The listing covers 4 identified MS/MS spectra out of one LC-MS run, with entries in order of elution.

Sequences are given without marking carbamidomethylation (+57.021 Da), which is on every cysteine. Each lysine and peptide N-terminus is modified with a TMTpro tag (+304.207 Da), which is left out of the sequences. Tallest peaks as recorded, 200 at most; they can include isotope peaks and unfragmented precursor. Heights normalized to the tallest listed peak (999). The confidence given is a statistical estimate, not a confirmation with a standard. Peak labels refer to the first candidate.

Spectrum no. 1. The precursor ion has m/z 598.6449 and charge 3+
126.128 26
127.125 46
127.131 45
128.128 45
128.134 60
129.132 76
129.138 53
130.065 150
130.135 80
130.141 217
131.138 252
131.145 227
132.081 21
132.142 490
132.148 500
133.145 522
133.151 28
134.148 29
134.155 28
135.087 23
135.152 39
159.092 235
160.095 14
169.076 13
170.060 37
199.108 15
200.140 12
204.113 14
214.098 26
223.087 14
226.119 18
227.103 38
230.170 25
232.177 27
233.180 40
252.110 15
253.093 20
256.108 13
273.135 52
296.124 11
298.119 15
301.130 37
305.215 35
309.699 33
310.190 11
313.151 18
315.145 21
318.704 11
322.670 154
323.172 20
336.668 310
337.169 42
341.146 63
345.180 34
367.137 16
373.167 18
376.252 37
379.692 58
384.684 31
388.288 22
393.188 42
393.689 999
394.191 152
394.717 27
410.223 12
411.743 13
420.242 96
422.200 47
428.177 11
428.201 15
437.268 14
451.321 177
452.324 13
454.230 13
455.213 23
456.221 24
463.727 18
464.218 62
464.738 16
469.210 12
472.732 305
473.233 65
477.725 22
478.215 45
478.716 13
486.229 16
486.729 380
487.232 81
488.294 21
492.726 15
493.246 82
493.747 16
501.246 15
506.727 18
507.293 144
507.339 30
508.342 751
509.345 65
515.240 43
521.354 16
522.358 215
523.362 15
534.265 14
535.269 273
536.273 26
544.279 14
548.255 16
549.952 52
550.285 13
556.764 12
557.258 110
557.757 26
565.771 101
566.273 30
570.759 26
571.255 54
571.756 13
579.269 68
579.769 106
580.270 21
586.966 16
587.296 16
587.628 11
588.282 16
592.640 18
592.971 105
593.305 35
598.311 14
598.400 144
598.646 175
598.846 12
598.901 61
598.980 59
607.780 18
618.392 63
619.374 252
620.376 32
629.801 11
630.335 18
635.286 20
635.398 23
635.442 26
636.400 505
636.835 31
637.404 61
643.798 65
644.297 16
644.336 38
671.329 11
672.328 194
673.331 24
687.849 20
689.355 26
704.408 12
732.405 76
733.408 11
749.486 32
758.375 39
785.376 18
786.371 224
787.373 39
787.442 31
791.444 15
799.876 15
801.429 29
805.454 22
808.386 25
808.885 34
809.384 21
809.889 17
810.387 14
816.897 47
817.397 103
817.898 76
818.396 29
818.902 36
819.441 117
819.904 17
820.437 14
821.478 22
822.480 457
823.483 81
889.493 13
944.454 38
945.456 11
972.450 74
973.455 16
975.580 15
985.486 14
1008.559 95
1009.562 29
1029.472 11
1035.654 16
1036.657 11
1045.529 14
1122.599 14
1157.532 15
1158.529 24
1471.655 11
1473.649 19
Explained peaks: 126.128 is reporter; 127.125 is reporter; 127.131 is reporter; 128.128 is reporter; 128.134 is reporter; 129.132 is reporter; 129.138 is reporter; 130.135 is reporter; 130.141 is reporter; 131.138 is reporter; 131.145 is reporter; 132.142 is reporter; 132.148 is reporter; 133.145 is reporter; 133.151 is reporter; 134.148 is reporter; 134.155 is reporter; 135.152 is reporter; 159.092 is W immonium; 160.095 is W immonium 13C; 252.110 is internal HN; 253.093 is internal DH; 273.135 is internal NW-CO; 301.130 is internal NW; 305.215 is tag ion; 310.190 is y3-NH3^2; 315.145 is internal WQ; 318.704 is y3^2; 336.668 is b3^2; 337.169 is b3^2 13C; 367.137 is internal DHN; 373.167 is internal WW; 384.684 is b4-H2O^2; 393.689 is b4^2; 394.191 is b4^2 13C; 411.743 is y4^2; 420.242 is b1; 451.321 is y1; 452.324 is y1 13C; 477.725 is b5-H2O^2; 478.215 is b5-NH3^2; 478.716 is b5-NH3^2 13C; 486.729 is b5^2; 487.232 is b5^2 13C; 508.342 is y2; 509.345 is y2 13C; 535.269 is b2; 536.273 is b2 13C; 570.759 is b6-H2O^2; 571.255 is b6-NH3^2; 571.756 is b6-NH3^2 13C; 579.769 is b6^2; 580.270 is b6^2 13C; 592.640 is parent-H2O^3; 592.971 is parent-NH3^3; 593.305 is parent-NH3^3 13C; 598.646 is parent^3; 598.980 is parent^3 13C; 618.392 is y3-H2O; 619.374 is y3-NH3; 620.376 is y3-NH3 13C; 630.335 is y7^2; 635.286 is b7-NH3^2; 636.400 is y3; 637.404 is y3 13C; 643.798 is b7^2; 644.297 is b7^2 13C; 644.336 is a3; 672.328 is b3; 673.331 is b3 13C; 687.849 is y8^2; 758.375 is a4; 786.371 is b4; 787.373 is b4 13C; 805.454 is y4-NH3; 822.480 is y4; 823.483 is y4 13C; 944.454 is a5; 945.456 is a5 13C; 972.450 is b5; 973.455 is b5 13C; 1008.559 is y5; 1009.562 is y5 13C; 1122.599 is y6; 1158.529 is b6
Potential peptides:
#1 DDHNWWQGK, 0.99
Share of listed intensity explained: 70%
Residues whose order the peaks leave open: none

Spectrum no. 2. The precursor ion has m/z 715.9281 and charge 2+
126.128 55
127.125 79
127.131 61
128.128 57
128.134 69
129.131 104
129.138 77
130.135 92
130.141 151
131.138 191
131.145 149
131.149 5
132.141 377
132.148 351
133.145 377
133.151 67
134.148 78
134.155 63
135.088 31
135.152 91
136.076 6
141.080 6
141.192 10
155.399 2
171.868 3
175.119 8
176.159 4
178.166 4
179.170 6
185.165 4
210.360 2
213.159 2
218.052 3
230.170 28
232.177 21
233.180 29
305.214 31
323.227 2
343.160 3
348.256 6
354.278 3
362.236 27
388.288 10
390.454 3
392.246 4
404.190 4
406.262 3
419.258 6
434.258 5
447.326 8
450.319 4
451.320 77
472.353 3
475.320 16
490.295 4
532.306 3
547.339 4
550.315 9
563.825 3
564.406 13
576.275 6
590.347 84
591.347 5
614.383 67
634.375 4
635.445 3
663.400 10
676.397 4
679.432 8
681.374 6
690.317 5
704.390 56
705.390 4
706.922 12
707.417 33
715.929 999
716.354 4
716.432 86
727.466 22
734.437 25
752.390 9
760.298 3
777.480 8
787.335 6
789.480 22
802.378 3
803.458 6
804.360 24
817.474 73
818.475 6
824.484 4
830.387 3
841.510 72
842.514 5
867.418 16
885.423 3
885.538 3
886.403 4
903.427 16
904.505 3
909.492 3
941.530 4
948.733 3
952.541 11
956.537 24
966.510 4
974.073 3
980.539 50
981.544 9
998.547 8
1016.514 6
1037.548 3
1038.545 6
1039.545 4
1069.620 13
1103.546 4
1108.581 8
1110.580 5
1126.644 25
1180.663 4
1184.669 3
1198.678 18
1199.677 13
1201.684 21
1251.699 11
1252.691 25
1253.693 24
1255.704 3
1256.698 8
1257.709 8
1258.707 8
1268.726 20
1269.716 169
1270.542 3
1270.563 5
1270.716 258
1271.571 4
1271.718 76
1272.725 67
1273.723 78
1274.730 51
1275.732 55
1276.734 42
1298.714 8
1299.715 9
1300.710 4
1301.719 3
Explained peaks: 126.128 is reporter; 127.125 is reporter; 127.131 is reporter; 128.128 is reporter; 128.134 is reporter; 129.131 is reporter; 129.138 is reporter; 130.135 is reporter; 130.141 is reporter; 131.138 is reporter; 131.145 is reporter; 131.149 is reporter; 132.141 is reporter; 132.148 is reporter; 133.145 is reporter; 133.151 is reporter; 134.148 is reporter; 134.155 is reporter; 135.152 is reporter; 136.076 is Y immonium; 305.214 is tag ion; 343.160 is internal LDN; 362.236 is b1; 447.326 is a2; 451.320 is y1; 475.320 is b2; 590.347 is b3; 591.347 is b3 13C; 614.383 is y2; 676.397 is a4; 704.390 is b4; 705.390 is b4 13C; 706.922 is parent-H2O^2; 707.417 is parent-NH3^2; 715.929 is parent^2; 716.432 is parent^2 13C; 727.466 is y3; 789.480 is a5; 817.474 is b5; 818.475 is b5 13C; 824.484 is y4-NH3; 841.510 is y4; 842.514 is y4 13C; 952.541 is a6; 956.537 is y5; 980.539 is b6; 981.544 is b6 13C; 1069.620 is y6
Potential peptides:
#1 GLDNLYK, 0.95
Share of listed intensity explained: 74%
Residues whose order the peaks leave open: none

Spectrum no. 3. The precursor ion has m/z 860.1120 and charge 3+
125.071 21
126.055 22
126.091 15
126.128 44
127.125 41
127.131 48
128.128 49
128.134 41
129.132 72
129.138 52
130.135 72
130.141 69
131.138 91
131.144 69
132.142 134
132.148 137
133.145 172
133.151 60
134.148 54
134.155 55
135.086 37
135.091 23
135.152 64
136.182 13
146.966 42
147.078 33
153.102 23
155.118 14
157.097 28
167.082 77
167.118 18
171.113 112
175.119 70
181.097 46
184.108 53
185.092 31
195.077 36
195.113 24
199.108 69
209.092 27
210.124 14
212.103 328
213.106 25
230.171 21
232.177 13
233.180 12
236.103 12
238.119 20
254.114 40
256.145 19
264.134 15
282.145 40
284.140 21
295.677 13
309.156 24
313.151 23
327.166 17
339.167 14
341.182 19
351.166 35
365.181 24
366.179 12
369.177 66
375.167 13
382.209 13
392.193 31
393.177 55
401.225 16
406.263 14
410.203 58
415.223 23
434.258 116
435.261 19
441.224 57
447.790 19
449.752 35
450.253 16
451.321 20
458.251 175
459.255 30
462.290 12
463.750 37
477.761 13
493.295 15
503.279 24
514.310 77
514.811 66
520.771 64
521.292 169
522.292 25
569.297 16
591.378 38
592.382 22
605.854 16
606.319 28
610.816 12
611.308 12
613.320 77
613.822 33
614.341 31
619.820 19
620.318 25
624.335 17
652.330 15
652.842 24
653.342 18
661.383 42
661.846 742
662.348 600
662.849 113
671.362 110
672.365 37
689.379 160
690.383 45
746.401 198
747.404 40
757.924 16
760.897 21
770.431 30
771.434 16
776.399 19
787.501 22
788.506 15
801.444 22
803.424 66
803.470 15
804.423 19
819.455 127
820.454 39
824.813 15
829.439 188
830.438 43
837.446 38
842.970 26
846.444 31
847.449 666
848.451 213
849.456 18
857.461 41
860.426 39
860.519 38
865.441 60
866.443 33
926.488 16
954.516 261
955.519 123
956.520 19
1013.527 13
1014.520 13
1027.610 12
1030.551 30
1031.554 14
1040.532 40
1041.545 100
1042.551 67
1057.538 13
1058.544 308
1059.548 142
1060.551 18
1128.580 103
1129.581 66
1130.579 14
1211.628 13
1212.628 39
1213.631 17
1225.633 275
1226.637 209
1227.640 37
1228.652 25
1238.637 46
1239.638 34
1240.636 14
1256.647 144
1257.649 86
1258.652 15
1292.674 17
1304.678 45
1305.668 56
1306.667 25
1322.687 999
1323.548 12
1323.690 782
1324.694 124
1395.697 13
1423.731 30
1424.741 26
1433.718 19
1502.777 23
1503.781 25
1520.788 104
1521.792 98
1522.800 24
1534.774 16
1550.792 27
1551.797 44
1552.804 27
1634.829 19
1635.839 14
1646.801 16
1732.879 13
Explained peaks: 126.128 is reporter; 127.125 is reporter; 127.131 is reporter; 128.128 is reporter; 128.134 is reporter; 129.132 is reporter; 129.138 is reporter; 130.135 is reporter; 130.141 is reporter; 131.138 is reporter; 131.144 is reporter; 132.142 is reporter; 132.148 is reporter; 133.145 is reporter; 133.151 is reporter; 134.148 is reporter; 134.155 is reporter; 135.152 is reporter; 157.097 is internal VG; 167.082 is internal SP-H2O; 167.118 is internal PP-CO; 171.113 is internal TP-CO; 175.119 is y1; 181.097 is internal TP-H2O; 184.108 is internal PN-CO; 185.092 is internal SP; 195.113 is internal PP; 199.108 is internal TP; 212.103 is internal PN; 213.106 is internal PN 13C; 256.145 is internal PW-CO; 264.134 is internal PPS-H2O; 282.145 is internal PPS; 284.140 is internal PW; 309.156 is internal PNP; 313.151 is internal TPN; 327.166 is internal PAGT; 341.182 is internal PSVG; 369.177 is internal PPSS; 406.263 is a1; 410.203 is internal TPNP; 434.258 is b1; 435.261 is b1 13C; 441.224 is y3-NH3; 458.251 is y3; 459.255 is y3 13C; 477.761 is y9^2; 493.295 is a2; 503.279 is b2-H2O; 521.292 is b2; 522.292 is b2 13C; 613.320 is y12^2; 613.822 is y12^2 13C; 614.341 is y5; 652.842 is y13-H2O^2; 653.342 is y13-H2O^2 13C; 661.383 is a4; 661.846 is y13^2; 662.348 is y13^2 13C; 662.849 is y13^2 13C2; 671.362 is y6; 672.365 is y6 13C; 689.379 is b4; 690.383 is b4 13C; 746.401 is b5; 747.404 is b5 13C; 760.897 is y15^2; 770.431 is y7; 771.434 is y7 13C; 819.455 is a6; 820.454 is a6 13C; 829.439 is b6-H2O; 830.438 is b6-H2O 13C; 847.449 is b6; 848.451 is b6 13C; 849.456 is b6 13C2; 857.461 is y8; 926.488 is b7-H2O; 954.516 is y9; 955.519 is y9 13C; 956.520 is y9 13C2; 1030.551 is a8; 1031.554 is a8 13C; 1040.532 is b8-H2O; 1041.545 is y10; 1042.551 is y10 13C; 1058.544 is b8; 1059.548 is b8 13C; 1060.551 is b8 13C2; 1128.580 is y11; 1129.581 is y11 13C; 1130.579 is y11 13C2; 1225.633 is y12; 1226.637 is y12 13C; 1227.640 is y12 13C2; 1228.652 is a10; 1238.637 is b10-H2O; 1239.638 is b10-H2O 13C; 1240.636 is b10-H2O 13C2; 1256.647 is b10; 1257.649 is b10 13C; 1258.652 is b10 13C2; 1304.678 is y13-H2O; 1305.668 is y13-NH3; 1306.667 is y13-NH3 13C; 1322.687 is y13; 1323.690 is y13 13C; 1324.694 is y13 13C2; 1423.731 is y14; 1424.741 is y14 13C; 1433.718 is b12-NH3; 1502.777 is y15-H2O; 1503.781 is y15-H2O 13C; 1520.788 is y15; 1521.792 is y15 13C; 1522.800 is y15 13C2; 1634.829 is y16; 1635.839 is y16 13C
Potential peptides:
#1 ESPAGTPNPTPPSSPSVGGVPWR, 0.99
Share of listed intensity explained: 85%
Residues whose order the peaks leave open: P3-A4, G19-V20, P21-W22

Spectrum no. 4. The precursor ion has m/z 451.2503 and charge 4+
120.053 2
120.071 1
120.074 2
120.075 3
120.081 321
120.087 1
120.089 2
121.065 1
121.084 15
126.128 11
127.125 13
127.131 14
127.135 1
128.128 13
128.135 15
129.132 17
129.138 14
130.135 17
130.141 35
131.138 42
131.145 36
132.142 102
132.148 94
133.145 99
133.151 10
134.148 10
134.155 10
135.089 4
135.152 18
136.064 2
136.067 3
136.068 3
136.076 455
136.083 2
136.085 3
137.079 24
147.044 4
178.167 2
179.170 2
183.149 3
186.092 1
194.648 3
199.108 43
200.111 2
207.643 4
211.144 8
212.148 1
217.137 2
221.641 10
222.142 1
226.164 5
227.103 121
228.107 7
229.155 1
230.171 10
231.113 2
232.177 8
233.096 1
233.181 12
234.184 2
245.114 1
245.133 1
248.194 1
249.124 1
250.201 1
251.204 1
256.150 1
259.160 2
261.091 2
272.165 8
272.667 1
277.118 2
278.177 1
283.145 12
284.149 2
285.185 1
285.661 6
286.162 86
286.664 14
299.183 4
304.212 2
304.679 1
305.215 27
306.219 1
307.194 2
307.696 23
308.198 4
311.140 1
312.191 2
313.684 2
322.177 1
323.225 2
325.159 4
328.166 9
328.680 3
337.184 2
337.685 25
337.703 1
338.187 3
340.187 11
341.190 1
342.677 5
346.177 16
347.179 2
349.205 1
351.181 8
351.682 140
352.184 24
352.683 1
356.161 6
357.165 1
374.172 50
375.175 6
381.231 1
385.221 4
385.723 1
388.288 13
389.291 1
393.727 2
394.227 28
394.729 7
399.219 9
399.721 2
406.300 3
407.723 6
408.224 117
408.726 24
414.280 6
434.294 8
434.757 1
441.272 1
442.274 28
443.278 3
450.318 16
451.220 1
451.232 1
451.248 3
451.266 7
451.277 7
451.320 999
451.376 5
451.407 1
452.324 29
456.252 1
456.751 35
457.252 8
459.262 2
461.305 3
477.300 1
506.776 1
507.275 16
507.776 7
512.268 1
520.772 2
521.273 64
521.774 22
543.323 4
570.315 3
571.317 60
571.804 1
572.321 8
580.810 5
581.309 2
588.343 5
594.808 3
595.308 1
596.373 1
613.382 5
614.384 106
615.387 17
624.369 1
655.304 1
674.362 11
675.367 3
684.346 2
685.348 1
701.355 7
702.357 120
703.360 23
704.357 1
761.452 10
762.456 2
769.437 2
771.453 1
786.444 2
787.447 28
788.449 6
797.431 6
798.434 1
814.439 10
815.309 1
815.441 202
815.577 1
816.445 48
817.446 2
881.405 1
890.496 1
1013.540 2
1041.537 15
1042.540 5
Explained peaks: 120.081 is F immonium; 126.128 is reporter; 127.125 is reporter; 127.131 is reporter; 127.135 is reporter; 128.128 is reporter; 128.135 is reporter; 129.132 is reporter; 129.138 is reporter; 130.135 is reporter; 130.141 is reporter; 131.138 is reporter; 131.145 is reporter; 132.142 is reporter; 132.148 is reporter; 133.145 is reporter; 133.151 is reporter; 134.148 is reporter; 134.155 is reporter; 135.152 is reporter; 136.076 is Y immonium; 137.079 is Y immonium 13C; 183.149 is internal LP-CO; 199.108 is internal PE-CO; 200.111 is internal PE-CO 13C; 211.144 is internal LP; 212.148 is internal LP 13C; 217.137 is internal ML-CO; 221.641 is b1^2; 222.142 is b1^2 13C; 226.164 is y1^2; 227.103 is internal PE; 228.107 is internal PE 13C; 233.096 is internal EM-CO; 245.133 is internal ML; 249.124 is internal EF-CO; 261.091 is internal EM; 277.118 is internal EF; 283.145 is internal FY-CO; 284.149 is internal FY-CO 13C; 286.162 is b2^2; 286.664 is b2^2 13C; 299.183 is y2-NH3^2; 305.215 is tag ion; 306.219 is tag ion 13C; 307.696 is y2^2; 308.198 is y2^2 13C; 311.140 is internal FY; 322.177 is internal LPE-H2O; 340.187 is internal LPE; 341.190 is internal LPE 13C; 342.677 is b3-H2O^2; 351.682 is b3^2; 352.184 is b3^2 13C; 352.683 is b3^2 13C2; 356.161 is internal PEF-H2O; 357.165 is internal PEF-H2O 13C; 374.172 is internal PEF; 375.175 is internal PEF 13C; 381.231 is y3^2; 399.219 is b4-H2O^2; 399.721 is b4-H2O^2 13C; 408.224 is b4^2; 408.726 is b4^2 13C; 414.280 is a1; 434.294 is y1-NH3; 442.274 is b1; 443.278 is b1 13C; 451.248 is parent^4; 456.751 is b5^2; 457.252 is b5^2 13C; 512.268 is b6-H2O^2; 521.273 is b6^2; 521.774 is b6^2 13C; 543.323 is a2; 571.317 is b2; 572.321 is b2 13C; 594.808 is b7^2; 595.308 is b7^2 13C; 596.373 is y2-H2O; 614.384 is y2; 615.387 is y2 13C; 674.362 is a3; 675.367 is a3 13C; 684.346 is b3-H2O; 685.348 is b3-H2O 13C; 702.357 is b3; 703.360 is b3 13C; 704.357 is b3 13C2; 761.452 is y3; 762.456 is y3 13C; 787.447 is a4; 788.449 is a4 13C; 797.431 is b4-H2O; 798.434 is b4-H2O 13C; 815.441 is b4; 816.445 is b4 13C; 817.446 is b4 13C2; 890.496 is y4; 1013.540 is a6; 1041.537 is b6; 1042.540 is b6 13C
Potential peptides:
#1 HEMLPEFYK, 0.99
Share of listed intensity explained: 68%
Residues whose order the peaks leave open: none

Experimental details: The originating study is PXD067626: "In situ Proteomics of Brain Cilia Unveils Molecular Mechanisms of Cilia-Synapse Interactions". This sample is of Mus musculus origin. The sample: extract: streptavidin-enriched biotinylated proteins; fraction: fraction 6. Proteolytic enzyme: trypsin. Ions fragmented via HCD.